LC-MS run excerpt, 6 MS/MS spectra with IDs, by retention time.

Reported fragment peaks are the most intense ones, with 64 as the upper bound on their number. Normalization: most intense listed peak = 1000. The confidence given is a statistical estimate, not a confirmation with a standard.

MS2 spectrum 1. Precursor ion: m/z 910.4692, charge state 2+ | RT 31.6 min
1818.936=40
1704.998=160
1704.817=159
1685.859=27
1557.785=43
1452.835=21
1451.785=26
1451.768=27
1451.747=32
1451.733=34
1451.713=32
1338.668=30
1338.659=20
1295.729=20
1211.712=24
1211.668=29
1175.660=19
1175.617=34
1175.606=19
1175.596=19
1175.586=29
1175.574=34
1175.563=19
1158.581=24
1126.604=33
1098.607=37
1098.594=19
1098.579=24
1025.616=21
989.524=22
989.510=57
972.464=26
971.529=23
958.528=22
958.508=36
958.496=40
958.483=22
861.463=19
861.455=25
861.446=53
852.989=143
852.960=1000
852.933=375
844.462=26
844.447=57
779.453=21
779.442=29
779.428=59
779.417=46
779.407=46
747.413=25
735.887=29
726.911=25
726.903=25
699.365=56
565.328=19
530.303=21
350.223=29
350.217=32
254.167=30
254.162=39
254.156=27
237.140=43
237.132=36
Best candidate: DPRLYWQGGPALGRSF
Posterior probability: 0.90
Peak annotations:
1818.936=40 "unknown"
1704.998=160 "unknown"
1704.817=159 "unknown"
1685.859=27 "unknown"
1557.785=43 "unknown"
1452.835=21 "unknown"
1451.785=26 "unknown"
1451.768=27 "unknown"
1451.747=32 "y13"
1451.733=34 "unknown"
1451.713=32 "unknown"
1338.668=30 "unknown"
1338.659=20 "y12"
1295.729=20 "unknown"
1211.712=24 "unknown"
1211.668=29 "unknown"
1175.660=19 "unknown"
1175.617=34 "unknown"
1175.606=19 "unknown"
1175.596=19 "y11"
1175.586=29 "unknown"
1175.574=34 "unknown"
1175.563=19 "unknown"
1158.581=24 "y11-NH3"
1126.604=33 "unknown"
1098.607=37 "unknown"
1098.594=19 "unknown"
1098.579=24 "unknown"
1025.616=21 "unknown"
989.524=22 "unknown"
989.510=57 "y10"
972.464=26 "unknown"
971.529=23 "unknown"
958.528=22 "unknown"
958.508=36 "unknown"
958.496=40 "unknown"
958.483=22 "unknown"
861.463=19 "unknown"
861.455=25 "y9"
861.446=53 "unknown"
852.989=143 "unknown"
852.960=1000 "y15++"
852.933=375 "unknown"
844.462=26 "unknown"
844.447=57 "internal-PRLYWQ"
779.453=21 "unknown"
779.442=29 "unknown"
779.428=59 "unknown"
779.417=46 "unknown"
779.407=46 "unknown"
747.413=25 "y7"
735.887=29 "unknown"
726.911=25 "unknown"
726.903=25 "unknown"
699.365=56 "unknown"
565.328=19 "unknown"
530.303=21 "internal-PRLY"
350.223=29 "unknown"
350.217=32 "unknown"
254.167=30 "unknown"
254.162=39 "unknown"
254.156=27 "unknown"
237.140=43 "unknown"
237.132=36 "unknown"

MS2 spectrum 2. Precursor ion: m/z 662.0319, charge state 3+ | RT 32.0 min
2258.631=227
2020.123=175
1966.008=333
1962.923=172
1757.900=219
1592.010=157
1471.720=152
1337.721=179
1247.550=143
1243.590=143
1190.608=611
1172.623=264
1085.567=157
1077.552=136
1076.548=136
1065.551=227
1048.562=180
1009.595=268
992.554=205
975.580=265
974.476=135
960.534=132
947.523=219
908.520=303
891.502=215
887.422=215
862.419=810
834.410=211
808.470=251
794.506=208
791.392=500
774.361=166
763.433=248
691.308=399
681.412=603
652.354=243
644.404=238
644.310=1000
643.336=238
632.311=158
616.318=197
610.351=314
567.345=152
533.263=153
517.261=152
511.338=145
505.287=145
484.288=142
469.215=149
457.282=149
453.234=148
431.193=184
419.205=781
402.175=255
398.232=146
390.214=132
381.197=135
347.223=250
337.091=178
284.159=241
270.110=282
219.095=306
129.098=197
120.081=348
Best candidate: RFDPQFALTNIAVLKHN
Posterior probability: 0.99
Peak annotations:
2258.631=227 "unknown"
2020.123=175 "unknown"
1966.008=333 "unknown"
1962.923=172 "unknown"
1757.900=219 "unknown"
1592.010=157 "unknown"
1471.720=152 "unknown"
1337.721=179 "unknown"
1247.550=143 "unknown"
1243.590=143 "unknown"
1190.608=611 "b10"
1172.623=264 "b10-H2O"
1085.567=157 "unknown"
1077.552=136 "b9 iso1"
1076.548=136 "b9"
1065.551=227 "unknown"
1048.562=180 "a9"
1009.595=268 "y9"
992.554=205 "y9-NH3"
975.580=265 "unknown"
974.476=135 "unknown"
960.534=132 "unknown"
947.523=219 "unknown"
908.520=303 "y8"
891.502=215 "y8-NH3"
887.422=215 "unknown"
862.419=810 "b7"
834.410=211 "unknown"
808.470=251 "unknown"
794.506=208 "y7"
791.392=500 "b6"
774.361=166 "b6-NH3"
763.433=248 "unknown"
691.308=399 "unknown"
681.412=603 "y6"
652.354=243 "b11++"
644.404=238 "unknown"
644.310=1000 "b5"
643.336=238 "b11-H2O++"
632.311=158 "unknown"
616.318=197 "a5"
610.351=314 "y5"
567.345=152 "unknown"
533.263=153 "unknown"
517.261=152 "unknown"
511.338=145 "unknown"
505.287=145 "y9++"
484.288=142 "unknown"
469.215=149 "unknown"
457.282=149 "unknown"
453.234=148 "unknown"
431.193=184 "unknown"
419.205=781 "b3"
402.175=255 "b3-NH3"
398.232=146 "unknown"
390.214=132 "unknown"
381.197=135 "y3-NH3"
347.223=250 "unknown"
337.091=178 "unknown"
284.159=241 "unknown"
270.110=282 "y2"
219.095=306 "unknown"
129.098=197 "unknown"
120.081=348 "imm F"

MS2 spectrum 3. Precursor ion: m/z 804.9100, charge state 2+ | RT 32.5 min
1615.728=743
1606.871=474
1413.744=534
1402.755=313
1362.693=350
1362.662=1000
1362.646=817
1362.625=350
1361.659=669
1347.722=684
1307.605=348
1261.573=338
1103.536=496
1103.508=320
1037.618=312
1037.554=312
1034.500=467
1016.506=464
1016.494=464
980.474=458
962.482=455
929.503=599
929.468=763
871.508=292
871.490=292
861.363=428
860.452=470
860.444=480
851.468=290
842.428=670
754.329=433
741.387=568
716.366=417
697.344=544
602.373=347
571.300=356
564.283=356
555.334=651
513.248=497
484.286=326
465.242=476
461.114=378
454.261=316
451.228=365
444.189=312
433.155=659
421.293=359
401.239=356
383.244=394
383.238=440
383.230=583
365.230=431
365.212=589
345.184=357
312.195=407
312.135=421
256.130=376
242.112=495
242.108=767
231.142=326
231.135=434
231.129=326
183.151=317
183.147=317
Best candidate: TPLATAFGTSSSSATLP
Posterior probability: 0.90
Peak annotations:
1615.728=743 "unknown"
1606.871=474 "unknown"
1413.744=534 "unknown"
1402.755=313 "unknown"
1362.693=350 "unknown"
1362.662=1000 "unknown"
1362.646=817 "b15-H2O"
1362.625=350 "unknown"
1361.659=669 "unknown"
1347.722=684 "unknown"
1307.605=348 "unknown"
1261.573=338 "b14-H2O"
1103.536=496 "b12-H2O"
1103.508=320 "unknown"
1037.618=312 "unknown"
1037.554=312 "unknown"
1034.500=467 "b11"
1016.506=464 "b11-H2O"
1016.494=464 "unknown"
980.474=458 "unknown"
962.482=455 "unknown"
929.503=599 "unknown"
929.468=763 "b10-H2O"
871.508=292 "unknown"
871.490=292 "unknown"
861.363=428 "unknown"
860.452=470 "b9"
860.444=480 "unknown"
851.468=290 "unknown"
842.428=670 "b9-H2O"
754.329=433 "unknown"
741.387=568 "b8-H2O"
716.366=417 "unknown"
697.344=544 "unknown"
602.373=347 "unknown"
571.300=356 "unknown"
564.283=356 "unknown"
555.334=651 "b6"
513.248=497 "unknown"
484.286=326 "b5"
465.242=476 "unknown"
461.114=378 "unknown"
454.261=316 "internal-PLATA"
451.228=365 "unknown"
444.189=312 "unknown"
433.155=659 "unknown"
421.293=359 "unknown"
401.239=356 "y4"
383.244=394 "unknown"
383.238=440 "unknown"
383.230=583 "b4"
365.230=431 "unknown"
365.212=589 "b4-H2O"
345.184=357 "unknown"
312.195=407 "b3"
312.135=421 "unknown"
256.130=376 "unknown"
242.112=495 "unknown"
242.108=767 "unknown"
231.142=326 "unknown"
231.135=434 "unknown"
231.129=326 "unknown"
183.151=317 "unknown"
183.147=317 "unknown"

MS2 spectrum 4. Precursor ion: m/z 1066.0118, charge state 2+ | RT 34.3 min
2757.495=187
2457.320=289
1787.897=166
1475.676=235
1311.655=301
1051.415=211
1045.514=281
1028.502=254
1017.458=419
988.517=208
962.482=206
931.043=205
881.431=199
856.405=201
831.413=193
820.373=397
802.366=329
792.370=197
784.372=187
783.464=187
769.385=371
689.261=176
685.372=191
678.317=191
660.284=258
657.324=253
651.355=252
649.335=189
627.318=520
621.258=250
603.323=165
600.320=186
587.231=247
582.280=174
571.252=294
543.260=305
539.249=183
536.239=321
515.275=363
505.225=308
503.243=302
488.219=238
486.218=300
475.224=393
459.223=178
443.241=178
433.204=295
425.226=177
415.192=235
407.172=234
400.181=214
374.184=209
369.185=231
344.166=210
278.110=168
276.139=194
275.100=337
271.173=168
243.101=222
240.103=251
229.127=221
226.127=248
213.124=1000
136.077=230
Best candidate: GPYPQGGYPQGPYPQSPFPP
Posterior probability: 0.90
Peak annotations:
2757.495=187 "unknown"
2457.320=289 "unknown"
1787.897=166 "unknown"
1475.676=235 "unknown"
1311.655=301 "y12"
1051.415=211 "unknown"
1045.514=281 "b10"
1028.502=254 "unknown"
1017.458=419 "unknown"
988.517=208 "unknown"
962.482=206 "unknown"
931.043=205 "unknown"
881.431=199 "unknown"
856.405=201 "unknown"
831.413=193 "unknown"
820.373=397 "b8"
802.366=329 "b8-H2O"
792.370=197 "a8"
784.372=187 "unknown"
783.464=187 "unknown"
769.385=371 "y7"
689.261=176 "unknown"
685.372=191 "unknown"
678.317=191 "unknown"
660.284=258 "unknown"
657.324=253 "b7"
651.355=252 "unknown"
649.335=189 "unknown"
627.318=520 "unknown"
621.258=250 "unknown"
603.323=165 "unknown"
600.320=186 "unknown"
587.231=247 "unknown"
582.280=174 "b6-H2O"
571.252=294 "unknown"
543.260=305 "b5"
539.249=183 "unknown"
536.239=321 "unknown"
515.275=363 "unknown"
505.225=308 "unknown"
503.243=302 "unknown"
488.219=238 "unknown"
486.218=300 "unknown"
475.224=393 "unknown"
459.223=178 "unknown"
443.241=178 "unknown"
433.204=295 "unknown"
425.226=177 "unknown"
415.192=235 "b4"
407.172=234 "unknown"
400.181=214 "unknown"
374.184=209 "unknown"
369.185=231 "unknown"
344.166=210 "unknown"
278.110=168 "unknown"
276.139=194 "unknown"
275.100=337 "unknown"
271.173=168 "unknown"
243.101=222 "unknown"
240.103=251 "unknown"
229.127=221 "unknown"
226.127=248 "unknown"
213.124=1000 "y2"
136.077=230 "imm Y"

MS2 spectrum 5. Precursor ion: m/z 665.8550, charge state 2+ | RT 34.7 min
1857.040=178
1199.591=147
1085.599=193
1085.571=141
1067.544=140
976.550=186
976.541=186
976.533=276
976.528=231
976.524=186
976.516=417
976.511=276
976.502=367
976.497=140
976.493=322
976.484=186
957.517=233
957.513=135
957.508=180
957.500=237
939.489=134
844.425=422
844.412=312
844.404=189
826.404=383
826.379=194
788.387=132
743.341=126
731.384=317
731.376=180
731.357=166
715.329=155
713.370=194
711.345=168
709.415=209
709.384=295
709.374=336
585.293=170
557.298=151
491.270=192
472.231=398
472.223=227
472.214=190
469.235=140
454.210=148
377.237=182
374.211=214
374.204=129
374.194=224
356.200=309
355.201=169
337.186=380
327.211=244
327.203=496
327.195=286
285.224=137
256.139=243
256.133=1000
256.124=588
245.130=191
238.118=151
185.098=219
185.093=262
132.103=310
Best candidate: SPAVPFSGTIQGGL
Posterior probability: 0.99
Peak annotations:
1857.040=178 "unknown"
1199.591=147 "b13"
1085.599=193 "unknown"
1085.571=141 "b11"
1067.544=140 "b11-H2O"
976.550=186 "unknown"
976.541=186 "unknown"
976.533=276 "unknown"
976.528=231 "unknown"
976.524=186 "unknown"
976.516=417 "unknown"
976.511=276 "y10"
976.502=367 "unknown"
976.497=140 "unknown"
976.493=322 "unknown"
976.484=186 "unknown"
957.517=233 "unknown"
957.513=135 "unknown"
957.508=180 "b10"
957.500=237 "unknown"
939.489=134 "b10-H2O"
844.425=422 "b9"
844.412=312 "unknown"
844.404=189 "unknown"
826.404=383 "b9-H2O"
826.379=194 "unknown"
788.387=132 "unknown"
743.341=126 "unknown"
731.384=317 "unknown"
731.376=180 "unknown"
731.357=166 "unknown"
715.329=155 "unknown"
713.370=194 "unknown"
711.345=168 "unknown"
709.415=209 "unknown"
709.384=295 "unknown"
709.374=336 "unknown"
585.293=170 "unknown"
557.298=151 "unknown"
491.270=192 "unknown"
472.231=398 "unknown"
472.223=227 "unknown"
472.214=190 "unknown"
469.235=140 "unknown"
454.210=148 "unknown"
377.237=182 "unknown"
374.211=214 "unknown"
374.204=129 "y4"
374.194=224 "unknown"
356.200=309 "y4-H2O"
355.201=169 "b4"
337.186=380 "b4-H2O"
327.211=244 "unknown"
327.203=496 "a4"
327.195=286 "unknown"
285.224=137 "unknown"
256.139=243 "unknown"
256.133=1000 "b3"
256.124=588 "unknown"
245.130=191 "unknown"
238.118=151 "b3-H2O"
185.098=219 "unknown"
185.093=262 "b2"
132.103=310 "y1"

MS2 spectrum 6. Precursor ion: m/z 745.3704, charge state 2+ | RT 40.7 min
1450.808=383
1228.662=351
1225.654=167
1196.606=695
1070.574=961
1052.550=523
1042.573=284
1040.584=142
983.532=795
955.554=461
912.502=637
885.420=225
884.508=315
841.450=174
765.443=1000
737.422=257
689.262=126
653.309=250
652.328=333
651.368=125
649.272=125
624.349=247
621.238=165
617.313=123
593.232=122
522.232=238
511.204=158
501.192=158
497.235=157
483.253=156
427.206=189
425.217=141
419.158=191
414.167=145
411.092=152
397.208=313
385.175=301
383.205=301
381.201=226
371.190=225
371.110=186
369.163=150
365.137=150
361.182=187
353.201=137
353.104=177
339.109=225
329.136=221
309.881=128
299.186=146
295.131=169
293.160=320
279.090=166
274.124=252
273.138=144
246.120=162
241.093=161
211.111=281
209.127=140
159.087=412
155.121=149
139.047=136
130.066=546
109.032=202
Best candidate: [Gln->pyro-Glu]-QPSRSIIFASWSAG
Posterior probability: 0.90
Peak annotations:
1450.808=383 "unknown"
1228.662=351 "unknown"
1225.654=167 "unknown"
1196.606=695 "unknown"
1070.574=961 "b10"
1052.550=523 "b10-H2O"
1042.573=284 "a10"
1040.584=142 "unknown"
983.532=795 "b9"
955.554=461 "a9"
912.502=637 "b8"
885.420=225 "unknown"
884.508=315 "a8"
841.450=174 "unknown"
765.443=1000 "b7"
737.422=257 "unknown"
689.262=126 "unknown"
653.309=250 "unknown"
652.328=333 "b6"
651.368=125 "unknown"
649.272=125 "unknown"
624.349=247 "a6"
621.238=165 "unknown"
617.313=123 "unknown"
593.232=122 "unknown"
522.232=238 "b5-NH3"
511.204=158 "unknown"
501.192=158 "unknown"
497.235=157 "unknown"
483.253=156 "b9-H2O++"
427.206=189 "unknown"
425.217=141 "unknown"
419.158=191 "unknown"
414.167=145 "unknown"
411.092=152 "unknown"
397.208=313 "unknown"
385.175=301 "unknown"
383.205=301 "b7++"
381.201=226 "unknown"
371.190=225 "unknown"
371.110=186 "unknown"
369.163=150 "unknown"
365.137=150 "unknown"
361.182=187 "unknown"
353.201=137 "unknown"
353.104=177 "unknown"
339.109=225 "unknown"
329.136=221 "unknown"
309.881=128 "unknown"
299.186=146 "unknown"
295.131=169 "unknown"
293.160=320 "unknown"
279.090=166 "b3-NH3"
274.124=252 "unknown"
273.138=144 "unknown"
246.120=162 "unknown"
241.093=161 "unknown"
211.111=281 "unknown"
209.127=140 "unknown"
159.087=412 "unknown"
155.121=149 "unknown"
139.047=136 "unknown"
130.066=546 "unknown"
109.032=202 "unknown"

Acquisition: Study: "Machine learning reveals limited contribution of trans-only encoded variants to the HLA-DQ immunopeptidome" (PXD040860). Biological source: Homo sapiens. HLA-DQ-bound peptides were purified with an HLA-DQ-specific antibody from 16 HLA-homozygous B lymphoblastoid cell lines covering 14 frequent HLA-DQ molecules. The data were used to train and evaluate a peptide presentation predictor and to test whether trans-only HLA-DQ alpha/beta variants contribute to the HLA-DQ immunopeptidome. Each cell line's eluate was fractionated by reversed-phase HPLC, and each fraction was run separately. Conditions of this sample: run type: fraction series; strain: IHW09043; material: HLA-homozygous B lymphoblastoid cells; medium: RPMI with 15% fetal bovine serum and sodium pyruvate; extract: HLA-DQ-bound peptides (SPVL3 antibody affinity eluate); fraction: RP-HPLC fraction 23. Peptides analyzed as is, no protease digest. Acquisition was done on TripleTOF 5600.